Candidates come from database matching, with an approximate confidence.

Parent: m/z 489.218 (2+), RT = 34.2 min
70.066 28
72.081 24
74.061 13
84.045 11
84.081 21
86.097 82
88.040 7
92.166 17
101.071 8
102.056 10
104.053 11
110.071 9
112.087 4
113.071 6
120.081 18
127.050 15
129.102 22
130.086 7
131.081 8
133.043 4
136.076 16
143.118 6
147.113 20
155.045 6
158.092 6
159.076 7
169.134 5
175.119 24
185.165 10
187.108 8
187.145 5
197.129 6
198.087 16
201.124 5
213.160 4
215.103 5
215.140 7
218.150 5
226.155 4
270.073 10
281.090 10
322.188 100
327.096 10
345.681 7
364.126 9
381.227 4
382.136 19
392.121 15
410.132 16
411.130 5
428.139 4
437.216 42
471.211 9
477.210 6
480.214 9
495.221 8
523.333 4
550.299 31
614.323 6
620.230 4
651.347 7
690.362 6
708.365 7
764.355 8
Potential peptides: {"N[Ammonia-loss]GDGTIDFR": 0.70, "something else": 0.30}
Precursor neutral mass: 976.421 Da
Peak annotations:
70.066 28 unassigned
72.081 24 unassigned
74.061 13 imm. T
84.045 11 unassigned
84.081 21 unassigned
86.097 82 imm. L/I
88.040 7 imm. D
92.166 17 unassigned
101.071 8 unassigned
102.056 10 unassigned
104.053 11 unassigned
110.071 9 unassigned
112.087 4 imm. R-NH3
113.071 6 unassigned
120.081 18 imm. F
127.050 15 a2
129.102 22 unassigned
130.086 7 unassigned
131.081 8 internal-GT-CO
133.043 4 unassigned
136.076 16 unassigned
143.118 6 unassigned
147.113 20 unassigned
155.045 6 b2
158.092 6 y1-NH3
159.076 7 internal-GT
169.134 5 unassigned
175.119 24 y1
185.165 10 unassigned
187.108 8 unassigned
187.145 5 internal-TI-CO
197.129 6 internal-TI-H2O
198.087 16 unassigned
201.124 5 unassigned
213.160 4 unassigned
215.103 5 unassigned
215.140 7 internal-TI
218.150 5 unassigned
226.155 4 unassigned
270.073 10 b3
281.090 10 unassigned
322.188 100 y2
327.096 10 b4
345.681 7 y6-H2O^2
364.126 9 unassigned
381.227 4 unassigned
382.136 19 unassigned
392.121 15 unassigned
410.132 16 b5-H2O
411.130 5 unassigned
428.139 4 b5
437.216 42 y3
471.211 9 unassigned
477.210 6 unassigned
480.214 9 precursor-H2O^2
495.221 8 unassigned
523.333 4 unassigned
550.299 31 y4
614.323 6 unassigned
620.230 4 unassigned
651.347 7 y5
690.362 6 y6-H2O
708.365 7 y6
764.355 8 unassigned

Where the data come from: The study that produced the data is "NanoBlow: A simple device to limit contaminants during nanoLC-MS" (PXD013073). Sample from Mus musculus. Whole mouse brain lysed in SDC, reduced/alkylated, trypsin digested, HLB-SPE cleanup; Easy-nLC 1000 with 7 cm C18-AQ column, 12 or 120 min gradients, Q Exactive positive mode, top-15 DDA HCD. Sample details: material: brain tryptic digest; dose: 100 ng peptide injected. Protein digestion was performed with trypsin. Instrument used: Q Exactive. Fragmentation used: HCD.